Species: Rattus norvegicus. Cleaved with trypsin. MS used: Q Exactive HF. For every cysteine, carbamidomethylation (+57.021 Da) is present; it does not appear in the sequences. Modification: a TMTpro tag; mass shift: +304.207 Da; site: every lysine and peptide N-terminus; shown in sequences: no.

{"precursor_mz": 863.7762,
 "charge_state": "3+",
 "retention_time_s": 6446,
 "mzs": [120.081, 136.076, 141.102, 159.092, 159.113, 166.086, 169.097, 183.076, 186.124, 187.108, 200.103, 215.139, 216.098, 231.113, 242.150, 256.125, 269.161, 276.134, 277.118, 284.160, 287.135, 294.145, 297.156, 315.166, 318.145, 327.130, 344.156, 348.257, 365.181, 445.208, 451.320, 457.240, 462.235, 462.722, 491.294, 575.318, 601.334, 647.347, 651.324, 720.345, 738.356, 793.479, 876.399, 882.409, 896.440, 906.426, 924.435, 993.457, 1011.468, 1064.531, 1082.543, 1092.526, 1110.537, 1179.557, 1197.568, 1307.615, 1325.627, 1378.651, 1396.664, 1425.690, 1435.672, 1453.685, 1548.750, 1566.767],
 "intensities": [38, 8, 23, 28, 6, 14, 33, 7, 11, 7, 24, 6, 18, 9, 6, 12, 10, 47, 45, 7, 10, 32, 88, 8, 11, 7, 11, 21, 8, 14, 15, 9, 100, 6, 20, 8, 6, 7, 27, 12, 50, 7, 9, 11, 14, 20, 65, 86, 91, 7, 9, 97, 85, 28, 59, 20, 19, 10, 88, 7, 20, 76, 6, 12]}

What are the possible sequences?
WCSWSVSQAGLLTSFIPAQF (99%)

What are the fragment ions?
imm F at 120.081, internal PA-CO at 141.102, imm W at 159.092, internal SV-CO at 159.113, y1 at 166.086, internal PA at 169.097, internal SV at 187.108, internal QA at 200.103, internal LT at 215.139, internal SQ at 216.098, internal AGL at 242.150, y2-H2O at 276.134, y2-NH3 at 277.118, internal SQA at 287.135, y2 at 294.145, internal PAQ at 297.156, internal VSQ at 315.166, internal SQAG at 344.156, y3 at 365.181, y4-NH3 at 445.208, y4 at 462.235, b1 at 491.294, y5 at 575.318, b2 at 651.324, b3-H2O at 720.345, b3 at 738.356, a4 at 896.440, b4-H2O at 906.426, b4 at 924.435, b5-H2O at 993.457, b5 at 1011.468, a6 at 1082.543, b6-H2O at 1092.526, b6 at 1110.537, b7-H2O at 1179.557, b7 at 1197.568, b8-H2O at 1307.615, b8 at 1325.627, b9-H2O at 1378.651, b9 at 1396.664, a10 at 1425.690, b10-H2O at 1435.672, b10 at 1453.685, b11-H2O at 1548.750, b11 at 1566.767